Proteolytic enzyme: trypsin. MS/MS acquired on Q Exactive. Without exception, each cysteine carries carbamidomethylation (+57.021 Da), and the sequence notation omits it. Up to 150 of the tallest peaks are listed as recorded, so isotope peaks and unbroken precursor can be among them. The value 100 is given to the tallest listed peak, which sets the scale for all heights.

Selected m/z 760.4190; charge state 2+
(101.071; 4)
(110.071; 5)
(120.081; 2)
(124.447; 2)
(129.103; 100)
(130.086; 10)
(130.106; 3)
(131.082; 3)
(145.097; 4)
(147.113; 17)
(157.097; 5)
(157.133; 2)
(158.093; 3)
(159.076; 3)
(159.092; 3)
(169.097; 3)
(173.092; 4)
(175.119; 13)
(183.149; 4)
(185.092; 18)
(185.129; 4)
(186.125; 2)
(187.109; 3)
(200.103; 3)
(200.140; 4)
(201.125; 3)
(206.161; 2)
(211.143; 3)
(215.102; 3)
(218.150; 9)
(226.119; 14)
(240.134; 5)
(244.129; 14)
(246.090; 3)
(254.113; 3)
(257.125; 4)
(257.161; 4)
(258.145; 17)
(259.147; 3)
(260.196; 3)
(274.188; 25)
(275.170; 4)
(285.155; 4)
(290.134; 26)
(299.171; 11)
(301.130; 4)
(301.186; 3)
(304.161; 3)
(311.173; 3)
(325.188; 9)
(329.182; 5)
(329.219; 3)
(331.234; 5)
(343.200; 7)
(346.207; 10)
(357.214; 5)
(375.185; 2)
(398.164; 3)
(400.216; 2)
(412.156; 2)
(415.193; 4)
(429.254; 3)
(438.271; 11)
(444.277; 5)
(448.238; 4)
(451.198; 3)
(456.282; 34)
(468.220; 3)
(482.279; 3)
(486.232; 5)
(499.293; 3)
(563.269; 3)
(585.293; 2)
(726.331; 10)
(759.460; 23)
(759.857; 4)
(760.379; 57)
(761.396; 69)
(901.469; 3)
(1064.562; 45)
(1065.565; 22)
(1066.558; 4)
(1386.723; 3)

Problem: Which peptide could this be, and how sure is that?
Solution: VDKIPLKYDETAK
Conf.: confident, 99%

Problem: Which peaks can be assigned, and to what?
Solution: {"147.113": "y1", "218.150": "y2", "448.238": "y4", "563.269": "y5", "726.331": "y6", "1064.562": "y9", "215.102": "b2", "343.200": "b3", "456.282": "b4", "129.103": "y1-H2O", "130.086": "y1-NH3", "200.140": "y2-H2O", "201.125": "y2-NH3", "301.186": "y3-H2O", "325.188": "b3-H2O", "438.271": "b4-H2O", "187.109": "a2", "357.214": "int DKI", "130.106": "y1-H2O isotope", "1065.565": "y9 isotope"}

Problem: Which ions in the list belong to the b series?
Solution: b2, b3 and b4.

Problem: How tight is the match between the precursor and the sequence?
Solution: theoretical_mz=760.4220; error=-3.9 ppm.

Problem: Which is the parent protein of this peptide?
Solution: Ubiquitin-conjugating enzyme E2 1 (NCU01225, Q1K827), residues 157 to 169.